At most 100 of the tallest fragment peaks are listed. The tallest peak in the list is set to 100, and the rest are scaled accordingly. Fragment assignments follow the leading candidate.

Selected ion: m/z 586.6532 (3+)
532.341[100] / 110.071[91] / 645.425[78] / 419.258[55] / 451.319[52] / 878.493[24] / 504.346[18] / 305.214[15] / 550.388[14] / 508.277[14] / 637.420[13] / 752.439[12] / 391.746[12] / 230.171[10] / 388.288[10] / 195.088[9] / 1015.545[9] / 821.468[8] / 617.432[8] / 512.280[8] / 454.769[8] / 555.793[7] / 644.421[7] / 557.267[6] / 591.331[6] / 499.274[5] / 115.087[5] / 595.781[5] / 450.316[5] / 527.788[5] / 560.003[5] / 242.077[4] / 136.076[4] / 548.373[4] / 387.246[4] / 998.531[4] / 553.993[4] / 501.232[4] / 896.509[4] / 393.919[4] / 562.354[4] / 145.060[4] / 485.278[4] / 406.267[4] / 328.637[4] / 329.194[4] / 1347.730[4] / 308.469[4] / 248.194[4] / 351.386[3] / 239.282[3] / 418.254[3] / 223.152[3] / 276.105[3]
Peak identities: 451.319 = y1, 550.388 = y2, 637.420 = y3, 557.267 = y7(2+), 419.258 = b1, 532.341 = b2, 645.425 = b3, 391.746 = b4(2+), 821.468 = y5-H3PO4, 878.493 = y6-H3PO4, 1015.545 = y7-H3PO4, 508.277 = y7-H3PO4(2+), 454.769 = b6-H3PO4(2+), 512.280 = b7-H3PO4(2+), 555.793 = b8-H3PO4(2+), 595.781 = b8-H2O(2+), 504.346 = a2, 617.432 = a3, 553.993 = precursor-H3PO4(3+), 195.088 = internal HG, 110.071 = immonium H, 305.214 = intact tag
Possible sequences:
- [TMTpro]-NIIHGS[Phospho]DSVK[TMTpro]	99%
Chemical formula: C61[13C]14H127N16[15N]4O25P
Monoisotopic mass: 1756.9370 Da
Mass error: +0.4 ppm
Share of listed intensity explained: 78%
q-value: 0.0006
Measured neutral mass: 1756.938 Da
Residues whose order the peaks leave open: G5-D7

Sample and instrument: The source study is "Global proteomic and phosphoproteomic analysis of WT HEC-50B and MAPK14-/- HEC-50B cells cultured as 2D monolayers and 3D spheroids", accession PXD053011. This one is from Homo sapiens. CSK lysis, reduction/alkylation, LysC/trypsin digestion, TMTpro 16plex labelling, pooling, high pH reversed-phase fractionation, Fe-NTA phosphopeptide enrichment; nanoLC on Aurora C18, 100 min gradient, Orbitrap Exploris 480 turboTMTpro, HCD. Experimental condition: strain: HEC-50B; material: cells; time: 12 days culture; extract: phosphopeptides (Fe-NTA enrichment); mixed conditions: wild type and MAPK14 knockout, 2D monolayer and 3D spheroid; fraction: 4. Proteins were proteolysed with trypsin. MS instrument: Orbitrap Exploris 480 | fragmentation: HCD.